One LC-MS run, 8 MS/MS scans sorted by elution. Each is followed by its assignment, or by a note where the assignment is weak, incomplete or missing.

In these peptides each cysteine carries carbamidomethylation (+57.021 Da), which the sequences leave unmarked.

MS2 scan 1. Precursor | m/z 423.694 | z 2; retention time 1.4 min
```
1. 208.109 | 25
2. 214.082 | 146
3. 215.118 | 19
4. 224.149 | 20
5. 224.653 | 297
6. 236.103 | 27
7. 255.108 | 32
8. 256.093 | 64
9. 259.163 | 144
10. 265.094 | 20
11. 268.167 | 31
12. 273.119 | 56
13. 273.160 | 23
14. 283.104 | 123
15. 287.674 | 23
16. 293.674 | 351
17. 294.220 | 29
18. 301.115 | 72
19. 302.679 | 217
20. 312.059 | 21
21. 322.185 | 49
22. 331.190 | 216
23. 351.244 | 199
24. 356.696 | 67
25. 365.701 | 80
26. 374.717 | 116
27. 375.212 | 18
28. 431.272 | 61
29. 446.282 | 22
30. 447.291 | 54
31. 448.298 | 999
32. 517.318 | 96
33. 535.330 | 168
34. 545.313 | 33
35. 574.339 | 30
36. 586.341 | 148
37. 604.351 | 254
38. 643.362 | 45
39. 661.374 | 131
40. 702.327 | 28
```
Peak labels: 294.220 y2 +LR[Label:13C(6)] | 351.244 y3 +G | 448.298 y4 +P | 224.653 y4^2 | 535.330 y5 +S | 268.167 y5^2 | 702.327 y6 +S[Phospho] | 312.059 b3 +SGS[Phospho] | 431.272 y4-NH3 | 517.318 y5-H2O | 259.163 y5-H2O^2 | 604.351 y6-H3PO4 | 302.679 y6-H3PO4^2 | 661.374 y7-H3PO4 | 331.190 y7-H3PO4^2 | 214.082 b3-H3PO4 | 301.115 b4-H3PO4
Proposed sequence: SGS[Phospho]SPGLR[Label:13C(6)] (strong); or SGSS[Phospho]PGLR[Label:13C(6)] (very weak)
The doubt is over which residue is modified.
Modified residues: phosphorylation on S3 and a heavy SILAC label on R8
Elemental formula: C24[13C]6H54N11O15P
Explained intensity: 68%
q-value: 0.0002
Taxon: Homo sapiens

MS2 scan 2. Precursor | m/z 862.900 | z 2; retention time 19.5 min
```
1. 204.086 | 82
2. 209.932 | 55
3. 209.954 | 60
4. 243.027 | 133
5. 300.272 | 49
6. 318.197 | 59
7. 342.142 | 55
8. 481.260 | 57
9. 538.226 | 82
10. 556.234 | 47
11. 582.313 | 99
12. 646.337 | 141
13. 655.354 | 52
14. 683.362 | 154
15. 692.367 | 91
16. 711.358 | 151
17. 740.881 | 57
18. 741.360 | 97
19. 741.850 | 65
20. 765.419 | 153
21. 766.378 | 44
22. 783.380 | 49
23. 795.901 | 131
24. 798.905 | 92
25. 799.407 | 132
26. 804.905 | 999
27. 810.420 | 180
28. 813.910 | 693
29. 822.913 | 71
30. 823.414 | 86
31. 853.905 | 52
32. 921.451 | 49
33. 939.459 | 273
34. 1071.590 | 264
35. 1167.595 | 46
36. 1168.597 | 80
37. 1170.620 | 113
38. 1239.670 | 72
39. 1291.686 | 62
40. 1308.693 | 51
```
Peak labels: 318.197 y2 +HR[Label:13C(6)] | 481.260 y3 +Y | 582.313 y4 +T | 711.358 y5 +E | 810.420 y6 +V | 939.459 y7 +E | 1071.590 y8 +K[Label:2H(4)] | 741.360 y12^2 | 921.451 y7-H2O | 1239.670 y10-H3PO4 | 692.367 y12-H3PO4^2 | 556.234 b7-H3PO4 | 813.910 parent-H3PO4^2 | 853.905 parent-H2O^2
Proposed sequence: AGDGSS[Phospho]VK[Label:2H(4)]EVETYHR[Label:13C(6)] (moderate); or AGDGS[Phospho]SVK[Label:2H(4)]EVETYHR[Label:13C(6)] (very weak)
The doubt is over which residue is modified.
Taxon: Homo sapiens

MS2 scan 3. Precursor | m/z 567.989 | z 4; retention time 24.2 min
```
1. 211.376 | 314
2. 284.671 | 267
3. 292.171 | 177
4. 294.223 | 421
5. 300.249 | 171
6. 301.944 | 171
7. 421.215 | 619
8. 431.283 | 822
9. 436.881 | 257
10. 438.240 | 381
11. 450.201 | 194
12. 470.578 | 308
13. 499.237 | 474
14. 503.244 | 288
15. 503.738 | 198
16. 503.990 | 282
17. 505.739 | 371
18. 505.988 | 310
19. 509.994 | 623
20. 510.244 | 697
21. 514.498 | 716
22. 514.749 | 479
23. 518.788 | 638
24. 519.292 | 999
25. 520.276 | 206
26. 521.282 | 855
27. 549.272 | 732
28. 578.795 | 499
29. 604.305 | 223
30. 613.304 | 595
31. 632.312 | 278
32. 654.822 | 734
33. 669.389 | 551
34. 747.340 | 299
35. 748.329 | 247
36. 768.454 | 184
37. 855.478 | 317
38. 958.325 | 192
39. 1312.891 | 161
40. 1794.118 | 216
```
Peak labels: 294.223 y2 +IR[Label:13C(6)] | 431.283 y3 +H | 284.671 y4^2 +H | 669.389 y5 +T | 768.454 y6 +V | 855.478 y7 +S | 521.282 y9^2 +GE | 578.795 y10^2 +D | 292.171 b2 +R[Label:13C(6)]E | 421.215 b3 +E | 549.272 b4 +Q | 613.304 y11-H3PO4^2 | 632.312 b5-H3PO4 | 747.340 b6-H3PO4
Proposed sequence: R[Label:13C(6)]EEQT[Phospho]DTS[Phospho]DGESVTHHIR[Label:13C(6)] (strong); or R[Label:13C(6)]EEQTDT[Phospho]S[Phospho]DGESVTHHIR[Label:13C(6)] (very weak); or R[Label:13C(6)]EEQT[Phospho]DT[Phospho]SDGESVTHHIR[Label:13C(6)] (very weak)
The doubt is over which residue is modified.
Modified residues: a heavy SILAC label on R1, phosphorylation on T5, phosphorylation on S8 and a heavy SILAC label on R18
Elemental formula: C71[13C]12H135N29O41P2
Explained intensity: 40%
Taxon: Homo sapiens

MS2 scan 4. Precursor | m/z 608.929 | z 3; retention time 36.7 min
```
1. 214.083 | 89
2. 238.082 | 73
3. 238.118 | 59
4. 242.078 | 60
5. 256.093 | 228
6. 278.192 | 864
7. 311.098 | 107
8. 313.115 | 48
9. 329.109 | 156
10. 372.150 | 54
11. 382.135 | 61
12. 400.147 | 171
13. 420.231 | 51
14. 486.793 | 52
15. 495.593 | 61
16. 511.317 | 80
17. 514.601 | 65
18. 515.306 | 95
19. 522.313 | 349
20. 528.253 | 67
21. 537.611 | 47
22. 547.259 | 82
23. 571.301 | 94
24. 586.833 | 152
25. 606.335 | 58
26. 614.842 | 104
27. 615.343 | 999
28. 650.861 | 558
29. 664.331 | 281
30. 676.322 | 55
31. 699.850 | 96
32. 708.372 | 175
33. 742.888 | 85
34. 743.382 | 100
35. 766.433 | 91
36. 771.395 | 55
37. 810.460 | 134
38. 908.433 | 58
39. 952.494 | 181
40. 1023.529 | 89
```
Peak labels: 278.192 y2 +PR[Label:13C(6)] | 908.433 y8 | 571.301 y10^2 +AR[Label:13C(6)] | 664.331 y12^2 +GE | 699.850 y13^2 +A | 515.306 y5-H3PO4 | 810.460 y8-H3PO4 | 486.793 y9-H3PO4^2 | 522.313 y10-H3PO4^2 | 586.833 y11-H3PO4^2 | 615.343 y12-H3PO4^2 | 650.861 y13-H3PO4^2 | 708.372 y14-H3PO4^2 | 214.083 b3-H3PO4 | 329.109 b4-H3PO4 | 400.147 b5-H3PO4 | 420.231 internal-GEAR[Label:13C(6)]
Proposed sequence: S[Phospho]GSDAGEAR[Label:13C(6)]PPTPAS[Phospho]PR[Label:13C(6)] (weak); or SGS[Phospho]DAGEAR[Label:13C(6)]PPTPAS[Phospho]PR[Label:13C(6)] (weak)
The doubt is over which residue is modified.
Taxon: Homo sapiens

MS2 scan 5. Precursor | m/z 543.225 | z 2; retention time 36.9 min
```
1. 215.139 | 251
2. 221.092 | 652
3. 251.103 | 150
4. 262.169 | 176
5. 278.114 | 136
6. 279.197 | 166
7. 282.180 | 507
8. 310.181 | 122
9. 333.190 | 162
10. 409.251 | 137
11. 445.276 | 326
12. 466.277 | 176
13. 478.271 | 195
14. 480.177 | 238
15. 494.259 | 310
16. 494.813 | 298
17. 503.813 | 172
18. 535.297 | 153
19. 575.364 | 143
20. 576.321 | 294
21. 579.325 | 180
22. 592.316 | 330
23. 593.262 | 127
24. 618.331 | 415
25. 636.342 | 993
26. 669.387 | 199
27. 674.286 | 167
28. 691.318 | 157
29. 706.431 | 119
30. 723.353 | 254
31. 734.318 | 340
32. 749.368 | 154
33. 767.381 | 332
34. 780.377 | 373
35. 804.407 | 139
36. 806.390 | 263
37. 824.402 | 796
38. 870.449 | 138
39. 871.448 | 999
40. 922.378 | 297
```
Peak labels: 310.181 y2 +ER[Label:13C(6)] | 409.251 y3 +V | 734.318 y6 +GTS[Phospho] | 922.378 y8 +GM | 221.092 b2 +YG | 478.271 y4-H3PO4 | 579.325 y5-H3PO4 | 636.342 y6-H3PO4 | 767.381 y7-H3PO4 | 824.402 y8-H3PO4
Proposed sequence: YGMGTS[Phospho]VER[Label:13C(6)] (strong); or YGMGT[Phospho]SVER[Label:13C(6)] (very weak)
The doubt is over which residue is modified.
Modified residues: phosphorylation on S6 and a heavy SILAC label on R9
Elemental formula: C35[13C]6H67N12O18PS
Explained intensity: 35%
Taxon: Homo sapiens

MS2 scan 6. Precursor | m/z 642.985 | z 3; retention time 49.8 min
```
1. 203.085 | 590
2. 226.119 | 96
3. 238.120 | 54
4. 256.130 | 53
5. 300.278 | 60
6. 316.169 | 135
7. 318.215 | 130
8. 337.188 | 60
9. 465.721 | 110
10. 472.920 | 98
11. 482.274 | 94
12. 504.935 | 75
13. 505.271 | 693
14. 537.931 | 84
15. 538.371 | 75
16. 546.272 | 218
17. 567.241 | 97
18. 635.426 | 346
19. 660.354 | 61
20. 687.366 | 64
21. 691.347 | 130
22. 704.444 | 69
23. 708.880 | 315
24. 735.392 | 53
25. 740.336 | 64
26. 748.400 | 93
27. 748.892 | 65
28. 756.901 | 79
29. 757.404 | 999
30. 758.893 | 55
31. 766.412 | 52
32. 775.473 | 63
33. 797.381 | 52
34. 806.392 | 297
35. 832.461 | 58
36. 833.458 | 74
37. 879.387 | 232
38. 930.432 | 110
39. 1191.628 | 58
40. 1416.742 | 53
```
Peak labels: 538.371 y4 | 635.426 y5 +P | 318.215 y5^2 | 806.392 y14^2 | 537.931 y14^3 | 203.085 b2 +MA | 316.169 b3 +L | 704.444 y6-H3PO4 | 1191.628 y11-H3PO4 | 660.354 y12-H3PO4^2 | 1416.742 y13-H3PO4 | 708.880 y13-H3PO4^2 | 757.404 y14-H3PO4^2 | 797.381 y14-H2O^2 | 226.119 internal-PQ | 567.241 internal-PPQED
Proposed sequence: MALPPQEDATAS[Phospho]PPR[Label:13C(6)]QK[Label:2H(4)] (strong)
Modified residues: phosphorylation on S12, a heavy SILAC label on R15 and a SILAC label on K17
Elemental formula: C72[13C]6H126[2H]4N23O29PS
Explained intensity: 56%
Taxon: Homo sapiens

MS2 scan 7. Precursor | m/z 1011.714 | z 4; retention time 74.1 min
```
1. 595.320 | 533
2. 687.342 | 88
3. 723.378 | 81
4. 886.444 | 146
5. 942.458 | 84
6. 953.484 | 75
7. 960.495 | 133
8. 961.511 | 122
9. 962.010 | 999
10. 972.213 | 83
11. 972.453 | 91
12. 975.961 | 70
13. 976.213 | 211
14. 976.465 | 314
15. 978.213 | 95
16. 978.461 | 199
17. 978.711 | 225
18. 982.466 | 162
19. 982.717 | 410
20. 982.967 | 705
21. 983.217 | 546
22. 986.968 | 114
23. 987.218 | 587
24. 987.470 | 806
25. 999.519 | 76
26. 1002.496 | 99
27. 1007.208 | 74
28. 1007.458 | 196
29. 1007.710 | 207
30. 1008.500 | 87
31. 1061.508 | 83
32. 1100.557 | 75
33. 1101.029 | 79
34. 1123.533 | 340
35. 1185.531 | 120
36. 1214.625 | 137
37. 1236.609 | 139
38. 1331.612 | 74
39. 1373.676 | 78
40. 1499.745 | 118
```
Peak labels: 1008.500 y8 | 1123.533 y9 +D | 1236.609 y10 +I | 1373.676 y11 +H | 687.342 y11^2 | 1101.029 y18^2 | 942.458 b8 | 1185.531 b11 +GAD | 982.466 b9-NH3 | 987.218 parent-H3PO4^4 | 1007.208 parent-H2O^4 | 1007.458 parent-NH3^4 | 987.470 parent-H3PO4^4 13C | 1007.710 parent-NH3^4 13C
Proposed sequence: K[Label:2H(4)]ELNSNHDGADETS[Phospho]EK[Label:2H(4)]EQQEAIEHIDEVQNEIDR[Label:13C(6)] (weak); or K[Label:2H(4)]ELNSNHDGADET[Phospho]SEK[Label:2H(4)]EQQEAIEHIDEVQNEIDR[Label:13C(6)] (very weak)
The doubt is over which residue is modified.

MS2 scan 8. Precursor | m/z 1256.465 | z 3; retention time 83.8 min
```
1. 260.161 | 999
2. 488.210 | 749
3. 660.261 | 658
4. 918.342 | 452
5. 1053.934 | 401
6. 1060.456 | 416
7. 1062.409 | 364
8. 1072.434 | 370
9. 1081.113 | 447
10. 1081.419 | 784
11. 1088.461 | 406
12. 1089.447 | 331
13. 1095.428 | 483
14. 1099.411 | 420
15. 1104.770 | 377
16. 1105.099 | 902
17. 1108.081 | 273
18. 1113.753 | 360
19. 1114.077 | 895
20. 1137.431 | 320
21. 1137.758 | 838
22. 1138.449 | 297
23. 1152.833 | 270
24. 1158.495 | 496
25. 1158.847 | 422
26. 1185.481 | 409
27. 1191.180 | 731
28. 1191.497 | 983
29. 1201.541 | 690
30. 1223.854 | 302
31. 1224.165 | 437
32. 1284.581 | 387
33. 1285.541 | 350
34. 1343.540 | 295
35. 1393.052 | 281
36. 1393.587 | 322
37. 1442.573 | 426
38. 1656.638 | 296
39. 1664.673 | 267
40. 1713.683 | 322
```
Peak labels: 260.161 y2 +LQ | 488.210 b4 | 660.261 b6 +GD | 918.342 b8 +EE | 1088.461 b10 +GL | 1201.541 b11 +L | 1053.934 b18^2 | 1284.581 b12-H3PO4 | 1285.541 b22-H3PO4^2 | 1060.456 a10
Proposed sequence: TRDDGDEEGLLT[Phospho]HSEEELEHS[Phospho]QDT[Phospho]DADDGALQ (very weak); or TRDDGDEEGLLTHS[Phospho]EEELEHS[Phospho]QDT[Phospho]DADDGALQ (very weak); or TRDDGDEEGLLT[Phospho]HS[Phospho]EEELEHS[Phospho]QDTDADDGALQ (very weak); or TRDDGDEEGLLT[Phospho]HS[Phospho]EEELEHSQDT[Phospho]DADDGALQ (very weak)
The doubt is over which residue is modified.
Taxon: Homo sapiens

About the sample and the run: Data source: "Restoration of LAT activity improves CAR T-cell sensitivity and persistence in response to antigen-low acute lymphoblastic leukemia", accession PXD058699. This one is from Homo sapiens. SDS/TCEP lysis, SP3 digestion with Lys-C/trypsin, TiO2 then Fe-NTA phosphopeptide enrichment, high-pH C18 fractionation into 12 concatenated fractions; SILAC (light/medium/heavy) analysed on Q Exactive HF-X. Sample conditions: strain: Jurkat (CD22BBz CAR clone) co-incubated with NALM6; material: cells; time: 15 min co-incubation; extract: phosphopeptides (TiO2 and Fe-NTA enrichment); fraction: high pH fraction 5. For digestion, trypsin was used. Note that the data were acquired on Q Exactive HF-X with HCD fragmentation.